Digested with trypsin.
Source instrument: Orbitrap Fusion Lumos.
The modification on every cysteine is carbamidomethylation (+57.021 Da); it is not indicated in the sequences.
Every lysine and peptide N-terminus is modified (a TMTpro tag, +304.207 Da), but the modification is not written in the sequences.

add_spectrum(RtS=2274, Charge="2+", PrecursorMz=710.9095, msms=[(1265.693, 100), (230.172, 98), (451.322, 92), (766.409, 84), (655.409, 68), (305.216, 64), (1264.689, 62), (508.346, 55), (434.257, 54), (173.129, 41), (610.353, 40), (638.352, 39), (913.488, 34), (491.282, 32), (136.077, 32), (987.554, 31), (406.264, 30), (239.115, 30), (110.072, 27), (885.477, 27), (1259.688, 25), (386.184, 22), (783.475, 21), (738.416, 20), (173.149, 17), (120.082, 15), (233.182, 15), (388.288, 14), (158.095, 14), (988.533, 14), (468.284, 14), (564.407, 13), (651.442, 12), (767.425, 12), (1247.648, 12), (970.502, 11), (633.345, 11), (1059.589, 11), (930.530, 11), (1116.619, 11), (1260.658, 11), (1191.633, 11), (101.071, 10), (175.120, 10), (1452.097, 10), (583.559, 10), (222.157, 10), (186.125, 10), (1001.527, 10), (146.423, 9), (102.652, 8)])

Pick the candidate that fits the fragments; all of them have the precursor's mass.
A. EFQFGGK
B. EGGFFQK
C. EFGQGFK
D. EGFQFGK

Answer D: EGFQFGK. Matched ions (b and y): 6 for A, 6 for B, 8 for C and 12 for D.

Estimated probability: 99%
Fragment matches:
101.071	imm. Q
120.082	imm. F
305.216	cleaved tag
406.264	a1
434.257	b1
451.322	y1
491.282	b2
508.346	y2
610.353	a3
638.352	b3
655.409	y3
738.416	a4
766.409	b4
783.475	y4
913.488	b5
930.530	y5
970.502	b6
987.554	y6